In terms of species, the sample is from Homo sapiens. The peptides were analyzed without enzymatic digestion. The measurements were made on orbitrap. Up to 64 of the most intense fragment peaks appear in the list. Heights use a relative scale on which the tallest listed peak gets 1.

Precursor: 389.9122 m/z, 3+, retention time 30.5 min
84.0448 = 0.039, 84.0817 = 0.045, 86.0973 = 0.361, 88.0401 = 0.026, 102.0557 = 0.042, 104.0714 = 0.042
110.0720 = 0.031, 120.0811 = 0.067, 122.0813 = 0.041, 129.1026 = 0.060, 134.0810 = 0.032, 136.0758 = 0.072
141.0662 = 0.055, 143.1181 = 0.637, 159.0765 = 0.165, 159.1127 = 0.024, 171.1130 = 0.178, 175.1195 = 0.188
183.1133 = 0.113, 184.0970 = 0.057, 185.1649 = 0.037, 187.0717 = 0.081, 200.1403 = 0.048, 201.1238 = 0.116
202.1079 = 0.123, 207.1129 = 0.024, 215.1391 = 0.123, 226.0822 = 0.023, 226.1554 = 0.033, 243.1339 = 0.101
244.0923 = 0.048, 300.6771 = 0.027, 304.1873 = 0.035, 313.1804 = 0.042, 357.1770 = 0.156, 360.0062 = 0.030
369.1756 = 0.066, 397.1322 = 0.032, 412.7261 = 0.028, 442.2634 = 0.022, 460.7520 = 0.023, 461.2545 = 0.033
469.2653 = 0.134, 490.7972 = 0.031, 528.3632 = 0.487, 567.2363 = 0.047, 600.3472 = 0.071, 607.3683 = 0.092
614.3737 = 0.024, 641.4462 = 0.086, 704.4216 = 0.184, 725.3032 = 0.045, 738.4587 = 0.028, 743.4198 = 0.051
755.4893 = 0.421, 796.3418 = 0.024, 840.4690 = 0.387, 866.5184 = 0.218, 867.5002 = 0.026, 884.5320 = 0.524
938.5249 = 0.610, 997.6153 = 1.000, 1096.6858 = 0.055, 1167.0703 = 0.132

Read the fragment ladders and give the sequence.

Charge 3+ and m/z 389.9122 put the neutral mass of the precursor at 1166.715 Da.

y ladder, starting at 19.018 for water plus a proton, read from the C-terminus:
y1 175.1195: +156.1017 = R
y 528.3632: +353.2437 = a gap (residues unknown)
y 641.4462: +113.0830 = L/I
y 755.4893: +114.0431 = N
y 884.5320: +129.0427 = E
y 997.6153: +113.0833 = L/I
y 1096.6858: +99.0705 = V
Intact peptide (MH+) less the final y ion: 71.04 = A

Together the steps give AVLENL(353.2437 Da)R, with each open stretch written as its mass. Each L may be isoleucine.

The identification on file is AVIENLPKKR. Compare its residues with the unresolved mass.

353.2437: PKK, 353.243 by calculation
Peptide mass: 1166.714 Da (calculated).

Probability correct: 99%
Matched peaks:
997.6153 → y8
143.1181 → a2
884.5320 → y7
528.3632 → y4
755.4893 → y6
86.0973 → L/I immonium
866.5184 → y7-H2O
175.1195 → y1
171.1130 → b2
357.1770 → IEN internal
215.1391 → IE-CO internal
243.1339 → IE internal
641.4462 → y5
1096.6858 → y9
244.0923 → EN internal
84.0817 → K-NH3 immonium
102.0557 → E immonium
84.0448 → E-H2O immonium
226.1554 → PK internal
490.7972 → y8-NH3++
738.4587 → y6-NH3
867.5002 → y7-NH3
226.0822 → EN-H2O internal